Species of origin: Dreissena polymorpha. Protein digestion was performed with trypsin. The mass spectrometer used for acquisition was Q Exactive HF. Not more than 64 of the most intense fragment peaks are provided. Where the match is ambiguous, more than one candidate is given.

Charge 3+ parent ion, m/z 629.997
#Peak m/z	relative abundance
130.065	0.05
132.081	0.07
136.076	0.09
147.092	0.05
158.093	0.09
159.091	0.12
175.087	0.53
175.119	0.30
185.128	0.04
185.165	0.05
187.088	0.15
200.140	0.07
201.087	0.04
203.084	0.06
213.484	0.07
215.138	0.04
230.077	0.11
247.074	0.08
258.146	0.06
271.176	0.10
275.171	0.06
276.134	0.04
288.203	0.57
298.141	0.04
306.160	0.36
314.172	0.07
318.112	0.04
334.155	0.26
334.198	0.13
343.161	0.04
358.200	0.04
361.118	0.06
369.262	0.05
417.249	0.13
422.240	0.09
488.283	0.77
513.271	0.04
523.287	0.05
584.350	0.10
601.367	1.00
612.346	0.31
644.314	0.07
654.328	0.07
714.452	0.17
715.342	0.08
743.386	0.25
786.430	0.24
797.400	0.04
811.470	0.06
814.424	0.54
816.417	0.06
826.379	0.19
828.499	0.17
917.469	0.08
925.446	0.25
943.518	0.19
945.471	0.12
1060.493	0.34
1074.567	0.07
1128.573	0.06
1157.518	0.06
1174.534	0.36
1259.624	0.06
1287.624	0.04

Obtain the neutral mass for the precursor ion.
1886.969 Da = 3 × (m/z − 1.00728).

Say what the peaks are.
175.119 is y1 +R, 288.203 is y2 +I, 417.249 is y3 +E, 488.283 is y4 +A, 601.367 is y5 +L, 714.452 is y6 +L, 828.499 is y7 +N, 943.518 is y8 +D, 1074.567 is y9 +M, 369.262 is b3 +VLR, 612.346 is b5 +NE, 743.386 is b6 +M, 814.424 is b7 +A, 945.471 is b8 +M, 1060.493 is b9 +D, 1174.534 is b10 +N, 1287.624 is b11 +L, 644.314 is b11^2, 158.093 is y1-NH3, 271.176 is y2-NH3, 811.470 is y7-NH3, 1128.573 is y10-NH3, 1259.624 is y11-NH3, 797.400 is b7-NH3, 1157.518 is b10-NH3, 185.165 is a2, 584.350 is a5, 786.430 is a7, 917.469 is a8, 185.128 is internal-LA, 201.087 is internal-AE, 203.084 is internal-MA, 230.077 is internal-DN, 247.074 is internal-MD, 314.172 is internal-LAE, 318.112 is internal-AMD, 343.161 is internal-DNL, 361.118 is internal-MDN

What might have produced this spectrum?
VLRNEMAMDNLLAEIR, secure, 99%

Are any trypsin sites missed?
The chain stayed uncut after R3, which makes 1.